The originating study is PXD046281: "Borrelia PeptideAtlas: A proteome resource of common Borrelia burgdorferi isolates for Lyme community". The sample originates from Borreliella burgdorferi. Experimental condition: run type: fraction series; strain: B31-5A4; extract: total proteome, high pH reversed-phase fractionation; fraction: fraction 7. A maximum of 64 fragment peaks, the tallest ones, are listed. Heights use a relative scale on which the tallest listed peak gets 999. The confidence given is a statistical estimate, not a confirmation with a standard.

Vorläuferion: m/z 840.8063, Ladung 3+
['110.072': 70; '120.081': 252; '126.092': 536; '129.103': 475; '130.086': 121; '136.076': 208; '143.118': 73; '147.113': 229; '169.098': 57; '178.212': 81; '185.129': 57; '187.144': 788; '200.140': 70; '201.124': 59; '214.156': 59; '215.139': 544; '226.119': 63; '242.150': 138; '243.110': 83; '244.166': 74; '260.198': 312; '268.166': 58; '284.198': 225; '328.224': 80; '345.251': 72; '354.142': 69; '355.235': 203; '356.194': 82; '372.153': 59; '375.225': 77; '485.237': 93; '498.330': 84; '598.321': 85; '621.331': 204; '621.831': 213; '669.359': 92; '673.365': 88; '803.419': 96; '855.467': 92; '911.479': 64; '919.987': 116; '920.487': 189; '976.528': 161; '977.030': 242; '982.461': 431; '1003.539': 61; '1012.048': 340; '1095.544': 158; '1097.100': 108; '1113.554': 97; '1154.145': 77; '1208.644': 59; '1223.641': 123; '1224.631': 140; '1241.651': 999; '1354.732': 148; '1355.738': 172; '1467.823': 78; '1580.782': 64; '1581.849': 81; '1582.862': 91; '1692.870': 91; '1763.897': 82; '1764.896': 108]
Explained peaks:
* 147.113 = y(1) +K
* 260.198 = y(2) +L
* 375.225 = y(3) +D
* 803.419 = y(7)
* 1241.651 = y(11)
* 621.331 = y(11)^2
* 1354.732 = y(12) +I
* 1467.823 = y(13) +L
* 855.467 = y(15)^2 +QN
* 919.987 = y(16)^2 +E
* 976.528 = y(17)^2 +I
* 1012.048 = y(18)^2 +A
* 1097.100 = y(19)^2 +K(+42.01)
* 215.139 = b(2) +TL
* 328.224 = b(3) +L
* 498.330 = b(4) +K(+42.01)
* 129.103 = y(1)-H2O
* 130.086 = y(1)-NH3
* 1223.641 = y(11)-H2O
* 1224.631 = y(11)-NH3
* 669.359 = y(12)-NH3^2
* 911.479 = y(16)-NH3^2
* 1003.539 = y(18)-NH3^2
* 187.144 = a(2)
* 169.098 = internal AP
* 185.129 = internal AI
* 214.156 = internal K(+42.01)A-CO
* 242.150 = internal K(+42.01)A
* 243.110 = internal QN
* 284.198 = internal LK(+42.01)
* 354.142 = internal EQN-H2O
* 355.235 = internal LK(+42.01)A
* 356.194 = internal QNL
* 372.153 = internal EQN
* 485.237 = internal IEQN
* 126.092 = K(ac)-NH3 immonium
* 143.118 = K(ac) immonium
* 621.831 = y(11)^2 M+1
* 920.487 = y(16)^2 M+1
* 977.030 = y(17)^2 M+1
* 1355.738 = y(12) M+1
Best match: TLLK(+42.01)AIEQNLIPNRAPTTEDLK - moderate, 75%; or (+42.01)-TLLKAIEQNLIPNRAPTTEDLK - very weak, 20%
Too few site-determining ions to place the modification firmly.
Neutral mass: 2519.397 Da